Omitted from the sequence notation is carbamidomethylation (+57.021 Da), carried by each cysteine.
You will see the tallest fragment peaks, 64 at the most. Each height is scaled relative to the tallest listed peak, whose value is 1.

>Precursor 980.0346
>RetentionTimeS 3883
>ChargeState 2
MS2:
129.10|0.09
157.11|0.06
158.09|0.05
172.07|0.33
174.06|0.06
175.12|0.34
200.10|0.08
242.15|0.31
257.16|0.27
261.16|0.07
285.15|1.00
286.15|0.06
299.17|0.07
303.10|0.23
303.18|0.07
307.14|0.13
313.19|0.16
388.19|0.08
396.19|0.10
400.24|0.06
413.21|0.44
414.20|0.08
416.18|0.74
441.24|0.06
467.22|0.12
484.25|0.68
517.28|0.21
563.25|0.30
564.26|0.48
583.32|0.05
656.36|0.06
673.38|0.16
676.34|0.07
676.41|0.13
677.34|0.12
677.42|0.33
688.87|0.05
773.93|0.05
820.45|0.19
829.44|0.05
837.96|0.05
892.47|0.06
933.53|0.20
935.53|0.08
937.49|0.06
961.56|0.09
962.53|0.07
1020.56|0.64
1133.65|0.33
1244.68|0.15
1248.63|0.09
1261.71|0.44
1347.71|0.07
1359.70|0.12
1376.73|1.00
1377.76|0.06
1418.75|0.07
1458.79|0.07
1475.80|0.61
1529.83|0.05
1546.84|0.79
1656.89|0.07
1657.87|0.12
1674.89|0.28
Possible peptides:
1) (carb)-GALQAVDQLSLFRPLCK, probability 99%
Molecular formula: C86H143N25O25S | Share of listed intensity explained: 70% | Protein match: 2-hydroxyacyl-CoA lyase 2 (ILVBL, A1L0T0) | Location: 158-174 | Protein's organism: Homo sapiens | Precursor neutral mass: 1958.055 Da | Order taken from the database: G1-A2, P14-L15, C16-K17
Annotation:
  285.15 b(3)
  1376.73 y(11)
  1546.84 y(13)
  484.25 b(5)
  1020.56 y(8)
  1475.80 y(12)
  1261.71 y(10)
  413.21 b(4)
  172.07 b(2)
  1133.65 y(9)
  242.15 internal LQ
  1674.89 y(14)
  257.16 a(3)
  517.28 y(4)
  933.53 y(7)
  820.45 y(6)
  313.19 internal ALQ
  673.38 y(5)
  1244.68 y(10)-NH3
  307.14 y(2)
  1359.70 y(11)-NH3
  1657.87 y(14)-NH3
  467.22 b(5)-NH3
  396.19 b(4)-NH3
  129.10 y(1)-H2O
  414.20 internal QAVD
  200.10 internal QA
  1656.89 y(14)-H2O
  299.17 internal QAV
  261.16 internal LF
  656.36 y(5)-NH3
  837.96 y(14)^2
  583.32 b(6)
  773.93 y(13)^2
  688.87 y(11)^2
  829.44 y(14)-NH3^2

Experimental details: Species: Homo sapiens. Experimental condition: clinical group: histologically normal; time: fetal; material: heart; extract: basic reversed-phase peptide fractionation; method: basic reversed-phase fractionation, LTQ Orbitrap Elite; fraction: 16. Protease for the digest: trypsin. Spectra were acquired by HCD fragmentation.